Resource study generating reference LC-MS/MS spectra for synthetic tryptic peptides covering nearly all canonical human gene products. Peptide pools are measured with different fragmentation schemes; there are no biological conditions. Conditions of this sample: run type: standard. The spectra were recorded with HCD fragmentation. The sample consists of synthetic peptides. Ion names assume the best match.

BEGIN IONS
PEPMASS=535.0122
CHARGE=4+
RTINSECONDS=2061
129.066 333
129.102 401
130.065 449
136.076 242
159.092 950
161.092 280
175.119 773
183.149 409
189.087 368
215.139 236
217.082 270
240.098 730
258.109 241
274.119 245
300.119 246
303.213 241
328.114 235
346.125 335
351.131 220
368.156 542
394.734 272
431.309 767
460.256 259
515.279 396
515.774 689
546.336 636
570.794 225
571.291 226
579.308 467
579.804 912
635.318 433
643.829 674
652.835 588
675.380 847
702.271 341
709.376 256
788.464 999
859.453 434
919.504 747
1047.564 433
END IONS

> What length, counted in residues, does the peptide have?
A total of 17 residues.

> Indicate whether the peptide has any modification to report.
No.

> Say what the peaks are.
y1 +R at 175.119, y2 +K at 303.213, y3 +K at 431.309, y4 +D at 546.336, y5 +E at 675.380, y6 +L at 788.464, y6(2+) at 394.734, y7 +M at 919.504, y7(2+) at 460.256, y8 +Q at 1047.564, y10(2+) +EQ at 652.835, y11(2+) +I at 709.376, b2 +TS at 189.087, y8-H2O(2+) at 515.279, y8-NH3(2+) at 515.774, y9-H2O(2+) at 579.308, y9-NH3(2+) at 579.804, y10-H2O(2+) at 643.829, b3-H2O at 300.119, b6-H2O at 702.271, a2 at 161.092, internal-SE at 217.082, internal-EQ-H2O at 240.098, internal-EQ at 258.109, internal-SW at 274.119, internal-SEE-H2O at 328.114, internal-SEE at 346.125, imm(W) at 159.092

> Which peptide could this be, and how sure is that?
1) TSEESWIEQQMLEDKKR (99%)

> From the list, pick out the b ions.
b2.